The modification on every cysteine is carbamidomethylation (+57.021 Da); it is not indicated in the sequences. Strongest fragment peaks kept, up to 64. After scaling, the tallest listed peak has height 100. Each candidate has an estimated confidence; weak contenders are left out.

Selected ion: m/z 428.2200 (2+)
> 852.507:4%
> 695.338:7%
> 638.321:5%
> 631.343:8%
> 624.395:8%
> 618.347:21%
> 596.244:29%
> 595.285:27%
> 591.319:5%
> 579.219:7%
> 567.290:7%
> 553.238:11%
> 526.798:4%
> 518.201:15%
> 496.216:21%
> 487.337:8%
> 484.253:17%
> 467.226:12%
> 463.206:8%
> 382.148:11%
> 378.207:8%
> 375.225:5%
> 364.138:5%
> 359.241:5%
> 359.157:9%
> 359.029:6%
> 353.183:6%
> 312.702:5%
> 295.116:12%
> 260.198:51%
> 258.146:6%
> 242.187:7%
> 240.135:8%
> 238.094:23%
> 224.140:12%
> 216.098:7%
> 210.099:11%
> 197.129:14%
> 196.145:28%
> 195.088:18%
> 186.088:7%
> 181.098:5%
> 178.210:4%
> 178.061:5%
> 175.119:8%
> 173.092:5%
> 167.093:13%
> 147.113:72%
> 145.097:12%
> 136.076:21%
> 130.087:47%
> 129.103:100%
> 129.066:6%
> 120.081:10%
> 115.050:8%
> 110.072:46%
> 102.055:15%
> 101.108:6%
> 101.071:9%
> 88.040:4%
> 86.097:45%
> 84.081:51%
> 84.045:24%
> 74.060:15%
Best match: M(+15.99)FSVN(+0.98)LK
Assignment confidence: 0.99
Also possible: n/a
Calculated mass: 854.4208 Da
Precursor neutral mass: 854.425 Da
Order taken from the database: M1-F2
Explained peaks: 84.081 -> immonium K-NH3, 86.097 -> immonium L/I, 101.108 -> immonium K, 120.081 -> immonium F, 129.103 -> y1-H2O, 130.087 -> y1-NH3, 147.113 -> y1, 242.187 -> y2-H2O, 260.198 -> y2, 295.116 -> b2, 364.138 -> b3-H2O, 375.225 -> y3, 382.148 -> b3, 463.206 -> b4-H2O, 579.219 -> b5-NH3, 596.244 -> b5

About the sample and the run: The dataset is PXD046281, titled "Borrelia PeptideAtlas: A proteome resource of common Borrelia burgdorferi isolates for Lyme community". The sample is from Borreliella burgdorferi. The sample: run type: fraction series; strain: B31-5A4; extract: total proteome, high pH reversed-phase fractionation; fraction: fraction 6.